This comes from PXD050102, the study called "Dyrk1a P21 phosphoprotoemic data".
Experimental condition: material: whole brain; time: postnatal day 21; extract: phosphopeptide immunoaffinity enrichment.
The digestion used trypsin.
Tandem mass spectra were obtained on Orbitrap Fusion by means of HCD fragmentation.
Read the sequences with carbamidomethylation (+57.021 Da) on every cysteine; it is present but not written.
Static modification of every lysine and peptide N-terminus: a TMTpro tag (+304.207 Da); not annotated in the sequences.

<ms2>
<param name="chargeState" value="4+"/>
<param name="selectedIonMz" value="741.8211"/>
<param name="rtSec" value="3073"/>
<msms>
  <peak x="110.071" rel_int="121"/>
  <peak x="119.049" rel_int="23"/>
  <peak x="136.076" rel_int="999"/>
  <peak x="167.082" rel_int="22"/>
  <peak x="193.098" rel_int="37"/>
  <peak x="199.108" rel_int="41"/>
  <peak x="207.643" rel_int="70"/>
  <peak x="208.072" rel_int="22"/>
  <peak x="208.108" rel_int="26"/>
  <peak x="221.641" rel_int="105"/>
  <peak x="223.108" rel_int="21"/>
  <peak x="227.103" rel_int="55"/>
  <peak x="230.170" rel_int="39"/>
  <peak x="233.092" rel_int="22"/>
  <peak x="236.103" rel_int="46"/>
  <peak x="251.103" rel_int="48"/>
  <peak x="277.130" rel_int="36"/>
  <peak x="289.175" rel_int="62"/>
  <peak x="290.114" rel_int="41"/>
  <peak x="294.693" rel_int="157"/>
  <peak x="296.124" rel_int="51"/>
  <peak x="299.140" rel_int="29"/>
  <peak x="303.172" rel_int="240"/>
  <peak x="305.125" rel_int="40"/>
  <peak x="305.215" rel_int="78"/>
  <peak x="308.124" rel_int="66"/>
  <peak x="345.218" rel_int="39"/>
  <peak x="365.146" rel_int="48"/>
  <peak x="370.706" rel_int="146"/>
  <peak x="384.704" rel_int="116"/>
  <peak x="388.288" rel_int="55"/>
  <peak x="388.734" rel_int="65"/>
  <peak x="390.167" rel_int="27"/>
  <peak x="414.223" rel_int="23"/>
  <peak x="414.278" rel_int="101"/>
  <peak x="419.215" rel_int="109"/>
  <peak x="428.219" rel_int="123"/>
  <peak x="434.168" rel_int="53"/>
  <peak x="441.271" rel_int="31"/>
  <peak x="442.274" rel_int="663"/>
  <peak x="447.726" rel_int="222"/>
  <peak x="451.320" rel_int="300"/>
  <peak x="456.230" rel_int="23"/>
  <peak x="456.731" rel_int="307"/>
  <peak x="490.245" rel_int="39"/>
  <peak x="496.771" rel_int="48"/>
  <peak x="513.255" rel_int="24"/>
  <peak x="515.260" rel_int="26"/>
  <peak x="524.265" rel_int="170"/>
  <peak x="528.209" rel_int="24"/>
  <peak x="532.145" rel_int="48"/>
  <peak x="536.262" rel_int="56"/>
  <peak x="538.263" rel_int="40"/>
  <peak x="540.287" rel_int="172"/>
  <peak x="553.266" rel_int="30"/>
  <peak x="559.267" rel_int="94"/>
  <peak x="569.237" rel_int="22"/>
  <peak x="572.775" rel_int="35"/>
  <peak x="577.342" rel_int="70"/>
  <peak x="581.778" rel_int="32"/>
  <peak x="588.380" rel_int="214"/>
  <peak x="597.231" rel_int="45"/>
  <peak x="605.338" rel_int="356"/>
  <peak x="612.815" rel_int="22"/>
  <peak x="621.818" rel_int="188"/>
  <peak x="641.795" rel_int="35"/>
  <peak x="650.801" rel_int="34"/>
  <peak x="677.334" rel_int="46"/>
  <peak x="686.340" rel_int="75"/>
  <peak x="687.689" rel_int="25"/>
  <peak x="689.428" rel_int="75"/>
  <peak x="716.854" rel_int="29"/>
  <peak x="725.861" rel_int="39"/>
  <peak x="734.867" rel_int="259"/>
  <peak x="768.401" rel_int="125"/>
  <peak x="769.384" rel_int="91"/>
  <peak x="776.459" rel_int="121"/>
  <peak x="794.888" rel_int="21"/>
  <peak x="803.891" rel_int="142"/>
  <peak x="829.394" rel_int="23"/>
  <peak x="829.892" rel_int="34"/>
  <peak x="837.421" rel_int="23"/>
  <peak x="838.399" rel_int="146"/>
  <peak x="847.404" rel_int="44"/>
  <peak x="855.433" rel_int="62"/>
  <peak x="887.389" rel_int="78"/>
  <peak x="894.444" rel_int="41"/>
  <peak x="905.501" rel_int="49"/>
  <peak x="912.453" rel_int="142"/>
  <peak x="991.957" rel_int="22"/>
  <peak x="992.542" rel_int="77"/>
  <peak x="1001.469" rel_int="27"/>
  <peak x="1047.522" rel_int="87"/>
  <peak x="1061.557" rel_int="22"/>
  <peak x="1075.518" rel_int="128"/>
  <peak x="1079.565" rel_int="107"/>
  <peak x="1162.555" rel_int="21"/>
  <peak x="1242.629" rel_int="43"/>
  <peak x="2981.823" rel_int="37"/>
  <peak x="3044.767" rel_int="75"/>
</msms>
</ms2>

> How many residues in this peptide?
The peptide is 19 residues long.

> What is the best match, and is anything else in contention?
HYYSGYSS(ph)S(ph)PEYSSESTHK (highly likely); HYYSGYS(ph)SS(ph)PEYSSESTHK (less likely)
The peaks do not settle the modification site.

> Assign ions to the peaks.
immonium H: 110.071
immonium Y: 136.076
int. PE-CO: 199.108
b1++: 221.641
int. YS-CO: 223.108
int. PE: 227.103
int. YS-H2O: 233.092
int. YS: 251.103
int. YSG-H2O: 290.114
y2++: 294.693
b2++: 303.172
cleaved tag: 305.215
int. YSG: 308.124
y3++: 345.218
b3++: 384.704
y4++: 388.734
int. PEY: 390.167
a1: 414.278
b4-H2O++: 419.215
b4++: 428.219
b1: 442.274
b5-H2O++: 447.726
y1: 451.320
b5++: 456.731
y10+++: 490.245
y6++: 496.771
b6++: 538.263
y7++: 540.287
b7-H2O++: 572.775
a2: 577.342
b7++: 581.778
y2: 588.380
b2: 605.338
y8-H2O++: 612.815
y8++: 621.818
y9-H2O++: 677.334
y9++: 686.340
y3: 689.428
y10-H2O++: 725.861
y10++: 734.867
b3: 768.401
y11-H3PO4++: 769.384
y4: 776.459
b4-H2O: 837.421
b4: 855.433
b5-H2O: 894.444
y5: 905.501
b5: 912.453
y6: 992.542
a6: 1047.522
y7-H2O: 1061.557
b6: 1075.518
y7: 1079.565
b7: 1162.555
y8: 1242.629

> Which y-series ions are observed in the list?
y1, y2, y3, y4, y5, y6, y7, y8, y9 and y10.